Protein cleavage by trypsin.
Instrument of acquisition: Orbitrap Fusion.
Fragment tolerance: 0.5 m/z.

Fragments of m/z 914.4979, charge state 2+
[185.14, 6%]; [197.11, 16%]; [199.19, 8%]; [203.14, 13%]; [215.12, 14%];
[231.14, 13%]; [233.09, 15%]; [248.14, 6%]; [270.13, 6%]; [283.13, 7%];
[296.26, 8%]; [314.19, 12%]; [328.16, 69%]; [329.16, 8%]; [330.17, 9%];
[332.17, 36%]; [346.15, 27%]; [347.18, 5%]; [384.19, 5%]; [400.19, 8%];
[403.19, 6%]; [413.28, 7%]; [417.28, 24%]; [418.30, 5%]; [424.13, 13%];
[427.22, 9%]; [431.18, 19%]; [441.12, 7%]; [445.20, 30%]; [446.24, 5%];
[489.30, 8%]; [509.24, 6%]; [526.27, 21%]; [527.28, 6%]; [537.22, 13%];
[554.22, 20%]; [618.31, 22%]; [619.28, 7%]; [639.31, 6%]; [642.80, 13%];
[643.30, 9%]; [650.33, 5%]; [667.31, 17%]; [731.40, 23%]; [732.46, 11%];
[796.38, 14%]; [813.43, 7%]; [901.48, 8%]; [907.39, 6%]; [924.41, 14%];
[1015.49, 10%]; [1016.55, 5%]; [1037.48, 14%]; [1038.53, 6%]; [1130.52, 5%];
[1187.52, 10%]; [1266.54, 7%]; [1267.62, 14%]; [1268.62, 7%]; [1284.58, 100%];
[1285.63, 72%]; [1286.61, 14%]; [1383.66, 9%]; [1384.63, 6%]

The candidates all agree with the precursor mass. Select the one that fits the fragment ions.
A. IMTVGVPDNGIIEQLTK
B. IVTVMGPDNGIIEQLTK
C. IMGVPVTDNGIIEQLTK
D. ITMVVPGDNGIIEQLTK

ITMVVPGDNGIIEQLTK, choice D.

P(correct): 99%
Assigned peaks: 197.11 (b2-H2O), 215.12 (b2), 231.14 (y2-NH3), 248.14 (y2), 328.16 (b3-H2O), 346.15 (b3), 417.28 (a4), 427.22 (b4-H2O), 445.20 (b4), 446.24 (b4+i), 489.30 (y4), 526.27 (b5-H2O), 618.31 (y5), 619.28 (y5+i), 642.80 (y12(2+)), 731.40 (y6), 732.46 (y6+i), 813.43 (b8), 901.48 (y8), 1015.49 (y9), 1016.55 (y9+i), 1130.52 (y10), 1187.52 (y11), 1266.54 (y12-H2O), 1267.62 (y12-NH3), 1268.62 (y12-NH3+i), 1284.58 (y12), 1285.63 (y12+i), 1383.66 (y13), 1384.63 (y13+i)